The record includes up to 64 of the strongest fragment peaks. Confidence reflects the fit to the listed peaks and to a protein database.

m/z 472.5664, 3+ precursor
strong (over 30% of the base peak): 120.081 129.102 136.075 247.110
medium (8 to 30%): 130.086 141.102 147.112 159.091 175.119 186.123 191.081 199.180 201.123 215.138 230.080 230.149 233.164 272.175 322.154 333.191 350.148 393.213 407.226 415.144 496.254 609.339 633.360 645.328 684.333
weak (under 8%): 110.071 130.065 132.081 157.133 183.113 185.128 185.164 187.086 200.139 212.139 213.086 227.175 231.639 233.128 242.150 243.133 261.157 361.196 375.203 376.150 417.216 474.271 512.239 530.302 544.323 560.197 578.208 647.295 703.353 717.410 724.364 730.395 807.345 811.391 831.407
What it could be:
1. TKYPDSDIYWK - high, 99%
Mods: none
Bond coverage: 8 of 10
Ions assigned: 129.102 y1-H2O, 130.086 y1-NH3, 136.075 imm(Y), 147.112 y1, 159.091 imm(W), 212.139 b2-H2O, 230.149 b2, 333.191 y2, 375.203 b3-H2O, 376.150 internal YPD, 393.213 b3, 415.144 internal PDSD, 496.254 y3, 512.239 y8++, 609.339 y4, 724.364 y5, 807.345 b7, 811.391 y6

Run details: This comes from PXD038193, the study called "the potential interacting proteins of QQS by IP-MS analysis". The sample was taken from Arabidopsis thaliana. Enzymatic digestion was performed using trypsin. The fragmentation method was HCD, and the measurements were made on LTQ.